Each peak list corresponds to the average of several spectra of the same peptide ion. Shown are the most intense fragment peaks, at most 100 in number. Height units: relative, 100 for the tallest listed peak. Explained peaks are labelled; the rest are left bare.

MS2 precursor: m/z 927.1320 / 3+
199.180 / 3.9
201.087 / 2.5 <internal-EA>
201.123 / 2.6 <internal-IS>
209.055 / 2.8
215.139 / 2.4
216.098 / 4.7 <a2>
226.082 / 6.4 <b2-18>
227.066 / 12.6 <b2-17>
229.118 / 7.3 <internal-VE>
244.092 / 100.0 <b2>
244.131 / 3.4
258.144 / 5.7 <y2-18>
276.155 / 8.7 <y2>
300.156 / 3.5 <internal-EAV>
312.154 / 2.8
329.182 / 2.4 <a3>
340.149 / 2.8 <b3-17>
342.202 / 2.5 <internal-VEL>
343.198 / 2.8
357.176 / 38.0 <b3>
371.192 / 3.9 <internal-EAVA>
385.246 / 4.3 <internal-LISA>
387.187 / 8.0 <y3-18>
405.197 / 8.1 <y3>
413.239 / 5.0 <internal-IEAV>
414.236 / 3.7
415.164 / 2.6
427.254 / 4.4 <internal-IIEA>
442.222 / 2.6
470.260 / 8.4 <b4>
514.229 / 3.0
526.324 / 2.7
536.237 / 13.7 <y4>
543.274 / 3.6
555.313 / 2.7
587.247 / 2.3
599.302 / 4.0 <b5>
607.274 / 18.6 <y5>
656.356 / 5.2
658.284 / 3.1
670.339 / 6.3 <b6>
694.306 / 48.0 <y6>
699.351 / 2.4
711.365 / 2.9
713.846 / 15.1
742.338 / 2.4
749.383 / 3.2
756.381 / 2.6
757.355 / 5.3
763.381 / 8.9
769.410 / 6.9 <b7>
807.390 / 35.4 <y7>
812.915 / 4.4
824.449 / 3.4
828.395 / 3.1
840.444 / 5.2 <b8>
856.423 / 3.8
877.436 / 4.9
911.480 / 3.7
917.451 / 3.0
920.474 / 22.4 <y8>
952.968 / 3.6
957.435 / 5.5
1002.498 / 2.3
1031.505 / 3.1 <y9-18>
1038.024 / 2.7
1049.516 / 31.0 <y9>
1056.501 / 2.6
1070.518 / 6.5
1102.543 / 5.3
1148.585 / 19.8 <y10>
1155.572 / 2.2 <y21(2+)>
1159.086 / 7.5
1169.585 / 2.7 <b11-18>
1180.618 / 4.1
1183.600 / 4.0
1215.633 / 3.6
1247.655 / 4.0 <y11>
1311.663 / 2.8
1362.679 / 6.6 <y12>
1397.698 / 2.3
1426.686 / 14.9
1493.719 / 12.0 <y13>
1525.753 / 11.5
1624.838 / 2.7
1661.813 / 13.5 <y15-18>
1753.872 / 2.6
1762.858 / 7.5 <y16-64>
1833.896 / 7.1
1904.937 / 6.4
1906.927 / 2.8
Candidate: DQIIEAVAA(+42.05)M(+15.99)SVMDVVELISAMEEK (confidence 98%)
Mods: trimethylation on A9 and oxidation on M10
Intensity explained: 70%
Protein match: Large ribosomal subunit protein bL12 (rplL, P0A7K2)
Protein's organism: Escherichia coli
Residues the ladder does not order: D1-Q2, A9-V12, E24-K25

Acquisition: The sample was sourced from Escherichia coli. Ion dissociation was performed by HCD.